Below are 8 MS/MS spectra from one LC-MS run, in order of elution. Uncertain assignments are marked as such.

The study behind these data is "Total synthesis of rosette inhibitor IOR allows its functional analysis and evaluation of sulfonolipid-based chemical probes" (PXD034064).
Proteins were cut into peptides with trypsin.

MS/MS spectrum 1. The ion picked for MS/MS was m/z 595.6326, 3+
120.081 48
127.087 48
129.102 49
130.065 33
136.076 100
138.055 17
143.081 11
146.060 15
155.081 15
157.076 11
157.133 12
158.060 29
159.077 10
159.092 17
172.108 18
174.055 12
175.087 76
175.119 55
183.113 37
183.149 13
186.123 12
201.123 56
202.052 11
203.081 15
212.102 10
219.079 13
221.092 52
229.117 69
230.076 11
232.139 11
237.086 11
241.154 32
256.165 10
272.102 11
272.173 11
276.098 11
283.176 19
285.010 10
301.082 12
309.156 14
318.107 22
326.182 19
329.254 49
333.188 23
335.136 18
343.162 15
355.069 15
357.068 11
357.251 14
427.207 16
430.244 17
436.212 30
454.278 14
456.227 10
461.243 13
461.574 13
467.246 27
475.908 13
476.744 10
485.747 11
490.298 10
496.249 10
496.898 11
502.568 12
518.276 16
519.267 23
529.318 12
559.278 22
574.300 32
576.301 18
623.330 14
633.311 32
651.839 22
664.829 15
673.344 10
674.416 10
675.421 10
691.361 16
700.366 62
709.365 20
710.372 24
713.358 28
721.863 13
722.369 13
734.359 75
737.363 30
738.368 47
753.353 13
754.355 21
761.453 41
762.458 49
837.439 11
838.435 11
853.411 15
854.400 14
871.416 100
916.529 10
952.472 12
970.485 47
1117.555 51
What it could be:
#1 LDNPGK(+43.01)FVHTNWTGR	moderate, 80%
#2 something else	very weak, 20%
Observed mass: 1783.876 Da
Fragment ions: 120.081: Imm-F | 159.092: Imm-W | 175.119: y1 | 201.123: a2 | 229.117: b2 | 232.139: y2 | 326.182: int PGK(+43.01) | 333.188: y3 | 343.162: b3 | 427.207: y7-H2O 2+ | 436.212: y7 2+ | 476.744: y8-H2O 2+ | 485.747: y8 2+ | 519.267: y4 | 559.278: y9 2+ | 633.311: y5 | 664.829: y11-NH3 2+ | 673.344: y11 2+ | 713.358: y12-NH3 2+ | 721.863: y12 2+ | 722.369: y12 2+ M+1 | 734.359: y6 | 853.411: y7-H2O | 871.416: y7 | 952.472: y8-H2O | 970.485: y8 | 1117.555: y9

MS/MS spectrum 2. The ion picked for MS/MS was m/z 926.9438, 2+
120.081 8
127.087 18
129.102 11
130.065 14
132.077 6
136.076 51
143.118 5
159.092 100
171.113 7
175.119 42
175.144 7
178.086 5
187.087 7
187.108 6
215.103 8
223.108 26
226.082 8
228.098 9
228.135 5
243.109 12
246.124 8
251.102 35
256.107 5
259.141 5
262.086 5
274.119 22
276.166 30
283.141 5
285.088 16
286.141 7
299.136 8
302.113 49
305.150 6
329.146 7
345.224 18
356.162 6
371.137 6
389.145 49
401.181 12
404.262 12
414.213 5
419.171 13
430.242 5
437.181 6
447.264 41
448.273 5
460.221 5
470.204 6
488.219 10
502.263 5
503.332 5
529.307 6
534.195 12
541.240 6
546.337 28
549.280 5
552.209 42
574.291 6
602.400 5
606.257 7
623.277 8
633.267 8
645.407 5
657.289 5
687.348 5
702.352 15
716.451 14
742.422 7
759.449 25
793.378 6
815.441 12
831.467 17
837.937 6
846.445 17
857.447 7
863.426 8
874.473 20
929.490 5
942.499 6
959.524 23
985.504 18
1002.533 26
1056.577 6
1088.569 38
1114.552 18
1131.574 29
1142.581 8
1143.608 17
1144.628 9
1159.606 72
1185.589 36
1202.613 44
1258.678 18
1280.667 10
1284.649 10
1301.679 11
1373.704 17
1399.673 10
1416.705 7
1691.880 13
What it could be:
#1 YSWDVAEQDNVVK(+43.01)TR	strong, 90%
Formula: C80H121N23O28; Monoisotopic mass: 1851.8751 Da; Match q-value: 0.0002; Source protein: Ribosomal protein rpl17 (PTSG_04745, F2U9K7); Observed mass: 1851.873 Da
Fragment ions: 136.076: Imm-Y | 143.118: int VA-CO | 159.092: Imm-W | 171.113: int VA | 175.119: y1 | 187.108: int DV-CO | 215.103: int DV | 223.108: a2 | 246.124: int SW-CO | 251.102: b2 | 256.107: int SW-H2O | 259.141: y2-NH3 | 274.119: int SW | 276.166: y2 | 286.141: int DVA | 302.113: int WD | 329.146: int AEQ | 371.137: int SWD-H2O | 389.145: int SWD | 401.181: int WDV | 419.171: b3-H2O | 430.242: y3-NH3 | 437.181: b3 | 447.264: y3 | 529.307: y4-NH3 | 534.195: b4-H2O | 546.337: y4 | 552.209: b4 | 633.267: b5-H2O | 645.407: y5 | 742.422: y6-NH3 | 759.449: y6 | 793.378: y13-NH3 2+ | 857.447: y7-NH3 | 874.473: y7 | 985.504: y8-NH3 | 1002.533: y8 | 1114.552: y9-NH3 | 1131.574: y9 | 1185.589: y10-NH3 | 1202.613: y10 | 1284.649: y11-NH3 | 1301.679: y11 | 1399.673: y12-NH3 | 1416.705: y12

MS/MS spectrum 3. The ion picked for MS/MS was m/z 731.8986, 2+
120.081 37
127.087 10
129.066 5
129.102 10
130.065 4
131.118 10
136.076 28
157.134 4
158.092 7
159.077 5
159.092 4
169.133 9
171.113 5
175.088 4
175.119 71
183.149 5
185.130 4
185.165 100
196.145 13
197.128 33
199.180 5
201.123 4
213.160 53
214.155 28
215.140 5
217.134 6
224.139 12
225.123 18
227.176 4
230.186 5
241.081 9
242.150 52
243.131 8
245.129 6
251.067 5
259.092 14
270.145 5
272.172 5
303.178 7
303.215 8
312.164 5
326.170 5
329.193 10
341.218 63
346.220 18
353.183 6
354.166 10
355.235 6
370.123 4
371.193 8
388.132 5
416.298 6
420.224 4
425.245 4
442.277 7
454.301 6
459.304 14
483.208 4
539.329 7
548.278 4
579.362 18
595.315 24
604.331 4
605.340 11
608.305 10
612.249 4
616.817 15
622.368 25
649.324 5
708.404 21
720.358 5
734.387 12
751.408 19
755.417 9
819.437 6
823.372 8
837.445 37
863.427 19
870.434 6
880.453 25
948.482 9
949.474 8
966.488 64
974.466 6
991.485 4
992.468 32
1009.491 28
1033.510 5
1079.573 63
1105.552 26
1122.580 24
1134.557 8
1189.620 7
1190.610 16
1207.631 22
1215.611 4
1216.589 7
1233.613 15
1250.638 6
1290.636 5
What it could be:
#1 VLQLEEEYIK(+43.01)R	strong, 90%
Formula: C65H107N17O21; Monoisotopic mass: 1461.7827 Da; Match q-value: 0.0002; Source protein: T-complex protein 1 subunit gamma (PTSG_06459, F2UFV4); Observed mass: 1461.783 Da
Fragment ions: 136.076: Imm-Y | 158.092: y1-NH3 | 175.119: y1 | 185.165: a2 | 213.160: b2 | 214.155: int LQ-CO | 241.081: int EE-H2O | 242.150: int LQ | 259.092: int EE | 329.193: y2-NH3 | 341.218: b3 | 346.220: y2 | 353.183: int QLE-H2O | 355.235: int LQL | 370.123: int EEE-H2O | 371.193: int QLE | 388.132: int EEE | 442.277: y3-NH3 | 454.301: b4 | 459.304: y3 | 605.340: y4-NH3 | 616.817: y9-H2O 2+ | 622.368: y4 | 734.387: y5-NH3 | 751.408: y5 | 863.427: y6-NH3 | 880.453: y6 | 991.485: y7-H2O | 992.468: y7-NH3 | 1009.491: y7 | 1105.552: y8-NH3 | 1122.580: y8 | 1233.613: y9-NH3 | 1250.638: y9

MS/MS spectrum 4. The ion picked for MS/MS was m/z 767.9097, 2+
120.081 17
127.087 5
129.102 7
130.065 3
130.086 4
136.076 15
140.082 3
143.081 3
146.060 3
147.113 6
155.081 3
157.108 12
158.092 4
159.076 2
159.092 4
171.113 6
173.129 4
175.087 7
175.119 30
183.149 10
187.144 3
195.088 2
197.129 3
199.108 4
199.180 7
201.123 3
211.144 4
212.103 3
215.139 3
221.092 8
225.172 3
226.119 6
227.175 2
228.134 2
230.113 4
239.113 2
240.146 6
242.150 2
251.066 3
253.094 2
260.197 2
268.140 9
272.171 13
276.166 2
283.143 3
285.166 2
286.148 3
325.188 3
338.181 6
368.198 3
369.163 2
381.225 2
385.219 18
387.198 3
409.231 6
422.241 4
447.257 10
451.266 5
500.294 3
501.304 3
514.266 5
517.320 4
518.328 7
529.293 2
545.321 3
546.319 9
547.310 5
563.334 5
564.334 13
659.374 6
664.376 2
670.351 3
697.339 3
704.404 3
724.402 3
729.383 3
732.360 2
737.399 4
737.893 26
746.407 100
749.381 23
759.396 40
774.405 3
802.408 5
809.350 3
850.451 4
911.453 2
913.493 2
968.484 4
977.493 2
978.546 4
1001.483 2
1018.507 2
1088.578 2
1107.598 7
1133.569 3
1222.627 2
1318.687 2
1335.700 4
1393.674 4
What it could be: not identified
Observed mass: 1533.805 Da

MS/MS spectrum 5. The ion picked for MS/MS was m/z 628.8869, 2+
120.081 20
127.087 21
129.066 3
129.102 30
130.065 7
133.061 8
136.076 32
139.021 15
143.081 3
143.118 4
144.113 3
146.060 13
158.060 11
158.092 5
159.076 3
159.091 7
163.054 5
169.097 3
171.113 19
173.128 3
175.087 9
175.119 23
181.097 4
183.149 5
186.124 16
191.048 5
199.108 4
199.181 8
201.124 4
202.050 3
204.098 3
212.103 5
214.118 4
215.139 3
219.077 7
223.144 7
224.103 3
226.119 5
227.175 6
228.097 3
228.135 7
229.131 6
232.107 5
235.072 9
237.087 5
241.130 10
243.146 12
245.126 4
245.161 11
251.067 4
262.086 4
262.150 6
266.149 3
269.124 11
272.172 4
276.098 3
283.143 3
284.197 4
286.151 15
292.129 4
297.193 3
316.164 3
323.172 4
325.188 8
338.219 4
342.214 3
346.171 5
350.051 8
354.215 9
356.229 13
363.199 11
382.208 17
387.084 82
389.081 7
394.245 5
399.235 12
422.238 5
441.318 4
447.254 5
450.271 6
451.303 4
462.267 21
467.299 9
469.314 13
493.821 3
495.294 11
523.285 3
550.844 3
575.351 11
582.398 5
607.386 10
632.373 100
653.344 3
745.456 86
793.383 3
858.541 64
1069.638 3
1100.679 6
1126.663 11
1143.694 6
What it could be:
#1 IGGK(+43.01)LLGIVTSR	strong, 90%
Formula: C55H101N17O16; Monoisotopic mass: 1255.7612 Da; Source protein: Inosine-5'-monophosphate dehydrogenase (PTSG_06446, F2UFU1); Observed mass: 1255.759 Da
Fragment ions: 143.118: a2 | 158.092: y1-NH3 | 171.113: b2 | 173.128: int VT-CO | 175.119: y1 | 199.181: int LL-CO | 201.124: int VT | 227.175: int LL | 228.135: b3 | 229.131: int GK(+43.01) | 245.126: y2-NH3 | 262.150: y2 | 284.197: int LLG | 286.151: int GGK(+43.01) | 342.214: int GK(+43.01)L | 346.171: y3-NH3 | 363.199: y3 | 382.208: b4-NH3 | 399.235: b4 | 462.267: y4 | 495.294: b5-NH3 | 575.351: y5 | 632.373: y6 | 745.456: y7 | 858.541: y8 | 1069.638: y10-NH3 | 1126.663: y11-NH3 | 1143.694: y11

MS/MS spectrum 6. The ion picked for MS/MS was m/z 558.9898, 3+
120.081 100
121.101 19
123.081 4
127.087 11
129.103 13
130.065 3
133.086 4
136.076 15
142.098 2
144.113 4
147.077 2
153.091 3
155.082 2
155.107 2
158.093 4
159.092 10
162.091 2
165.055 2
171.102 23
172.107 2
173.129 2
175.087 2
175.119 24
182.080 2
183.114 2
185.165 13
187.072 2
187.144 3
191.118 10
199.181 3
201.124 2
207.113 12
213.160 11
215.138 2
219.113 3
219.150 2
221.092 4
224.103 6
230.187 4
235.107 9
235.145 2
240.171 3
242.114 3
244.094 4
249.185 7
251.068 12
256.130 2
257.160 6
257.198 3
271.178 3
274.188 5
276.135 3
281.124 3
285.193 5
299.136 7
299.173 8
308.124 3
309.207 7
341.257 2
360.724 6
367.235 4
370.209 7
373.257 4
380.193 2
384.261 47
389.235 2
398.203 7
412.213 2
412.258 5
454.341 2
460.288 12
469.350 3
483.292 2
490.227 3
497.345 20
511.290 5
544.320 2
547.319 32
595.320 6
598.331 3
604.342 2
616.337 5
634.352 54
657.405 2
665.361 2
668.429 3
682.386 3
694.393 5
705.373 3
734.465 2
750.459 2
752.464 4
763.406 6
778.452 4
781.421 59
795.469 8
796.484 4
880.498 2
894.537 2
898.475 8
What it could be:
#1 IVK(+43.01)IPGSGVFSSSVVR	strong, 90%
Formula: C75H127N21O22; Monoisotopic mass: 1673.9465 Da; Source protein: CCT-theta (PTSG_12673, F2UHS5); Observed mass: 1673.948 Da
Fragment ions: 120.081: Imm-F | 127.087: int PG-CO | 155.082: int PG | 158.093: y1-NH3 | 175.119: y1 | 185.165: a2 | 207.113: int FS-CO | 213.160: b2 | 224.103: int PGS-H2O | 235.107: int FS | 240.171: b4-H2O 2+ | 242.114: int PGS | 257.160: y2-NH3 | 257.198: int K(+43.01)I-CO | 271.178: int VK(+43.01) | 274.188: y2 | 285.193: int K(+43.01)I | 299.136: int PGSG | 360.724: b7-H2O 2+ | 367.235: b3-NH3 | 373.257: y3 | 384.261: b3 | 389.235: b8-H2O 2+ | 398.203: int PGSGV | 460.288: y4 | 469.350: a4 | 497.345: b4 | 547.319: y5 | 616.337: y6-H2O | 634.352: y6 | 763.406: y7-H2O | 778.452: b8-NH3 | 781.421: y7 | 795.469: b8 | 894.537: b9

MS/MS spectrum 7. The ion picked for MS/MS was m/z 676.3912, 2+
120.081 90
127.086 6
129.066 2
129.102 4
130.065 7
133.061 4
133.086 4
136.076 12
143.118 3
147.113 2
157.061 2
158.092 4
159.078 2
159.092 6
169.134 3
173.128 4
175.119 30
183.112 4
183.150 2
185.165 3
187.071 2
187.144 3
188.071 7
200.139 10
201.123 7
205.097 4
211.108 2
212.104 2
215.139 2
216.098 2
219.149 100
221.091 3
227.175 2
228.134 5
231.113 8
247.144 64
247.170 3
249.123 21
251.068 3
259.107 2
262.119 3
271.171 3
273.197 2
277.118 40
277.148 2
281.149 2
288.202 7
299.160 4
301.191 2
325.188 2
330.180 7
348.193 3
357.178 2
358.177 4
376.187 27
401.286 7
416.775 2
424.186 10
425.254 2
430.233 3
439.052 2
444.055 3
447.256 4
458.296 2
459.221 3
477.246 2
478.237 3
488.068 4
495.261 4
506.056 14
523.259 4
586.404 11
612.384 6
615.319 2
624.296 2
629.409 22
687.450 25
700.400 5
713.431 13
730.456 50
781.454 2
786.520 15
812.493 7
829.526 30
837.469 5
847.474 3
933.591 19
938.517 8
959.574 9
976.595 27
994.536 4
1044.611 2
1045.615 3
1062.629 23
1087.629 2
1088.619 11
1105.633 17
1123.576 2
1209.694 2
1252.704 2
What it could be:
#1 VFEFVTGK(+43.01)LLR	strong, 90%
Formula: C64H102N16O16; Monoisotopic mass: 1350.7660 Da; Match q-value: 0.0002; Source protein: peptidylprolyl isomerase (PTSG_10832, F2URI0); Observed mass: 1350.768 Da
Fragment ions: 120.081: Imm-F | 158.092: y1-NH3 | 159.078: int TG | 173.128: int VT-CO | 175.119: y1 | 183.112: int VT-H2O | 201.123: int VT | 219.149: a2 | 227.175: int LL | 247.144: b2 | 249.123: int FE-CO | 259.107: int FE-H2O | 277.118: int FE | 288.202: y2 | 348.193: a3 | 358.177: b3-H2O | 376.187: b3 | 401.286: y3 | 424.186: int FEF | 495.261: a4 | 523.259: b4 | 612.384: y5-NH3 | 629.409: y5 | 713.431: y6-NH3 | 730.456: y6 | 812.493: y7-NH3 | 829.526: y7 | 959.574: y8-NH3 | 976.595: y8 | 1087.629: y9-H2O | 1088.619: y9-NH3 | 1105.633: y9 | 1252.704: y10

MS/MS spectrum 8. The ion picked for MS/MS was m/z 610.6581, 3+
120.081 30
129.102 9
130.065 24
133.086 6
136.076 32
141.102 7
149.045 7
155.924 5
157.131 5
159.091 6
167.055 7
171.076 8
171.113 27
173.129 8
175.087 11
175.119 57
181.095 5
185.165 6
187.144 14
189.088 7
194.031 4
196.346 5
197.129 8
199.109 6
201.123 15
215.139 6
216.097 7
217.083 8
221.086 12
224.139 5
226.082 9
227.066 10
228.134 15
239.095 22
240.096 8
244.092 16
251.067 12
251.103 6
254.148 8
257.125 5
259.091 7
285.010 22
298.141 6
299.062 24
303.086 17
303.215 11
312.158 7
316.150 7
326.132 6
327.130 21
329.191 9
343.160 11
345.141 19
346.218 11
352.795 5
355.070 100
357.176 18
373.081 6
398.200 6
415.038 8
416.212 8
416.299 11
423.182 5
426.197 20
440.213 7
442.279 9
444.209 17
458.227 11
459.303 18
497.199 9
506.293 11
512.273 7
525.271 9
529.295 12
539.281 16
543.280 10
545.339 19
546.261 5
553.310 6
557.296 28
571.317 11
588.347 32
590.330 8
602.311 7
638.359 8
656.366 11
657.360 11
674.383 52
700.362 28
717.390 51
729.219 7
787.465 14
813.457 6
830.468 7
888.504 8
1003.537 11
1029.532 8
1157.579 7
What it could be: unknown
Observed mass: 1828.952 Da